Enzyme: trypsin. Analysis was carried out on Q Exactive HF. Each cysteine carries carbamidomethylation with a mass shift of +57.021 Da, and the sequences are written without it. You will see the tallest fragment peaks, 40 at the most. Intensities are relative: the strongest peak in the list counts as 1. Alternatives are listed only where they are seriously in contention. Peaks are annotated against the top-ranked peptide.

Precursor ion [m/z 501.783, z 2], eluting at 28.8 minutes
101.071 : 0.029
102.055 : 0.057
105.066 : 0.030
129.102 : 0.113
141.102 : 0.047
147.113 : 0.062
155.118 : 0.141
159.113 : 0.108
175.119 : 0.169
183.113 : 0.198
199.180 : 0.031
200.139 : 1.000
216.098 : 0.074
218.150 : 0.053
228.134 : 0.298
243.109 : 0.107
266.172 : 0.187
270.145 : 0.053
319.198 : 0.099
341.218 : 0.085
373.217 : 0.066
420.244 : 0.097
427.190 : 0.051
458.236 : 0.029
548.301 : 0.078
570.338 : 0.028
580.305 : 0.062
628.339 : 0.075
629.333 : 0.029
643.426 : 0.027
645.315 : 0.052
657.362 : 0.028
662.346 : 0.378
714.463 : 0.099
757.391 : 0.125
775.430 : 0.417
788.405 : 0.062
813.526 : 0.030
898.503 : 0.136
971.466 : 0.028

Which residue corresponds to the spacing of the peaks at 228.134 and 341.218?
Observed difference: 113.084. Matching residue: leucine or isoleucine (L/I). Residue mass: 113.084.

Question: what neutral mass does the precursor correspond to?
M = (m/z − 1.00728) × 2 = 1001.551 Da.

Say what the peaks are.
- 147.113: y1 +K
- 218.150: y2 +A
- 319.198: y3 +T
- 420.244: y4 +T
- 548.301: y5 +Q
- 662.346: y6 +N
- 775.430: y7 +I
- 228.134: b2 +NL
- 341.218: b3 +I
- 129.102: y1-H2O
- 645.315: y6-NH3
- 200.139: a2
- 243.109: NQ internal
- 101.071: Imm-Q

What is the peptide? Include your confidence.
1. NLINQTTAK (99%)

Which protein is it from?
Brefeldin A-inhibited guanine nucleotide-exchange protein 1 (ARFGEF1, Q9Y6D6), residues 187 to 195 (shared; other genes: 1).

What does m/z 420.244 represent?
m/z 420.244 is assigned as y4, that is, the last 4 residues (TTAK), charge 1+.